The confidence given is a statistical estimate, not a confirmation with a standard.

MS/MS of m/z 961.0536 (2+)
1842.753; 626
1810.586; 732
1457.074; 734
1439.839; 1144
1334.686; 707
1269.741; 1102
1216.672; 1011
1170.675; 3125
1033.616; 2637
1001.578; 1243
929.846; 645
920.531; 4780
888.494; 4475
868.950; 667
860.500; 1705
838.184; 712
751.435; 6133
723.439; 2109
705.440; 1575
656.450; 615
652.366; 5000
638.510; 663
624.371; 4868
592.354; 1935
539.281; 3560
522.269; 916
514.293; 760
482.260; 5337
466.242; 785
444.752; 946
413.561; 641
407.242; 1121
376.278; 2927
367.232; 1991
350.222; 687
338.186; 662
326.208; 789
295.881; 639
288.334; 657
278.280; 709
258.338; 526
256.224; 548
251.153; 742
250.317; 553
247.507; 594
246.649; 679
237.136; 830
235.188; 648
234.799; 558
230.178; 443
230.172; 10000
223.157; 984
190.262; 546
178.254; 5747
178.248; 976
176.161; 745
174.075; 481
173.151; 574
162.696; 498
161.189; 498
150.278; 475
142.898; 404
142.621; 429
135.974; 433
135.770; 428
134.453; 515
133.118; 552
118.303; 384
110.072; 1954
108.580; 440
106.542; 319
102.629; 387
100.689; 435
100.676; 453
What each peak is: 110.072 = imm(H), 223.157 = int. HI-CO, 230.172 = cleaved tag, 237.136 = int. VH, 251.153 = int. HI, 338.186 = int. HIS, 350.222 = int. LVH, 367.232 = b1, 376.278 = y1, 407.242 = int. GLVH, 444.752 = b6^2+, 466.242 = int. HISQ, 482.260 = b2, 539.281 = b3, 592.354 = y3, 624.371 = a4, 652.366 = b4, 705.440 = y4, 723.439 = a5, 751.435 = b5, 860.500 = a6, 888.494 = b6, 920.531 = y6, 1001.578 = b7, 1033.616 = y7, 1170.675 = y8, 1216.672 = b9, 1269.741 = y9
Match: [TMT6plex]-HDGLVHISQISEK[TMT6plex] - firm
Modifications: a TMT 6/10/11-plex tag on the N-terminus and a TMT 6/10/11-plex tag on K13
Share of listed intensity explained: 69%
Cleavages seen: 10 of 12
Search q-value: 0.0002
Species: Desulfitobacterium hafniense
Neutral mass: 1920.093 Da
Stretches of unproven order: S8-Q9, S11-E12

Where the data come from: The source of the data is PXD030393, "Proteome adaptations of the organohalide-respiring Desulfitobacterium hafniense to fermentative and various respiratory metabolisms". Taxon: Desulfitobacterium hafniense DCB-2. Recorded for this sample: strain: DCB-2; material: cells; extract: OFF-Gel peptide fraction; fraction: 07. The peptides come from proteins digested with trypsin. Fragmentation was carried out by HCD, with Orbitrap Fusion Lumos as the instrument.